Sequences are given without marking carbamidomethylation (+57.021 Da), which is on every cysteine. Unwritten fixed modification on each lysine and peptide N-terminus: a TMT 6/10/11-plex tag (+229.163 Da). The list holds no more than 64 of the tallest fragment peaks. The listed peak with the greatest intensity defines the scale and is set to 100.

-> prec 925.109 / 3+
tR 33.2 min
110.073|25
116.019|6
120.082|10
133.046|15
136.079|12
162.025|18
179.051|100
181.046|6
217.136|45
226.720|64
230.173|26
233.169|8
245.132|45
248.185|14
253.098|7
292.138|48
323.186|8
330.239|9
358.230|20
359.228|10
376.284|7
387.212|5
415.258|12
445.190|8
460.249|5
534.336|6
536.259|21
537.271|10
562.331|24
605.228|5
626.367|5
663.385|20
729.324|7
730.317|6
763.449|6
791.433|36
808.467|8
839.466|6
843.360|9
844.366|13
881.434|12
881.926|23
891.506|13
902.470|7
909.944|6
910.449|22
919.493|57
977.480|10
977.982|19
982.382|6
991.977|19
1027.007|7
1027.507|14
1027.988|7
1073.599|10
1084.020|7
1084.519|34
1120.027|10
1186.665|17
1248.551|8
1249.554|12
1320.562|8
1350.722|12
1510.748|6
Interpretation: QGFTQQPGLYCHDGYANAPFIC (0.99)
Mods: only the fixed ones
Monoisotopic mass: 2772.2627 Da
Explained intensity: 66%
Bond coverage: 15 of 21
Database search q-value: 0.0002
Order not shown by the fragments: P7-G8, Y10-D13, Y15-A16, P19-F20
Fragment annotation: {"110.073": "imm(H)", "120.082": "imm(F)", "133.046": "imm(C(cam))", "136.079": "imm(Y)", "179.051": "y1", "217.136": "int PF-CO", "230.173": "intact tag", "245.132": "int PF", "253.098": "int HD", "292.138": "y2", "330.239": "a1", "358.230": "b1", "359.228": "b1 13C", "415.258": "b2", "534.336": "a3", "536.259": "y4", "537.271": "y4 13C", "562.331": "b3", "663.385": "b4", "763.449": "a5", "791.433": "b5", "881.434": "b13^2", "881.926": "b13^2 13C", "891.506": "a6", "902.470": "b6-NH3", "909.944": "b14^2", "919.493": "b6", "991.977": "y17^2", "1027.007": "b16^2", "1027.507": "b16^2 13C", "1073.599": "b8", "1084.020": "b17^2", "1186.665": "b9"}

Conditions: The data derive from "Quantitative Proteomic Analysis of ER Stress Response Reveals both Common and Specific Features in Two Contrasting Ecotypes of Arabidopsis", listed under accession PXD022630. The sample was prepared from Arabidopsis thaliana. Conditions of this sample: material: whole seedlings. The protease used was trypsin. Instrument: Q Exactive (fragmentation by HCD).